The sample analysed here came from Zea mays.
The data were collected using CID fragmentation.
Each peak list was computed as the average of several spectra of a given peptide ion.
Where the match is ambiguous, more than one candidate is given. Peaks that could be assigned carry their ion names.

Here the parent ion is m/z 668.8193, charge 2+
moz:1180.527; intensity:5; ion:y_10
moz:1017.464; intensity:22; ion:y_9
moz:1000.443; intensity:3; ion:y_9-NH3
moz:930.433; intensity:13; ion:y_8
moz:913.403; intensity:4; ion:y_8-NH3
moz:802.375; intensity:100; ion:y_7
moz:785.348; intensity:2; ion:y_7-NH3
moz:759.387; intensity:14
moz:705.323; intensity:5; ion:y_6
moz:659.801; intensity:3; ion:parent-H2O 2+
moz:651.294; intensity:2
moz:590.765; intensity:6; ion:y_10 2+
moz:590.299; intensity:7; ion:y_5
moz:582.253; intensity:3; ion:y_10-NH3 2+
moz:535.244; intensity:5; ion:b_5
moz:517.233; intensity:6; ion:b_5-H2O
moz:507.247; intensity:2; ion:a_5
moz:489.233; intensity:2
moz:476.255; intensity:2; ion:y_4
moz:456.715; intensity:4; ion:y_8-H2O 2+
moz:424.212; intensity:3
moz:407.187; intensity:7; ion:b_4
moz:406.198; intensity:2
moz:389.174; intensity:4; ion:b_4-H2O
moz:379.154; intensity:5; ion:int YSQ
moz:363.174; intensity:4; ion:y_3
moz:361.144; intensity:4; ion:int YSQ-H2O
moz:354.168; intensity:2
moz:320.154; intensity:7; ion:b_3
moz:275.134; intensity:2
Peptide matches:
  GVYSQPDNIMGR (prob. 99%)
PTMs: none; Elemental formula: C56H89N17O19S; Theoretical neutral mass: 1335.6241 Da; Explained intensity: 90%; Bond coverage: 8 of 11; Stretches of unproven order: G1-V2, M10-R12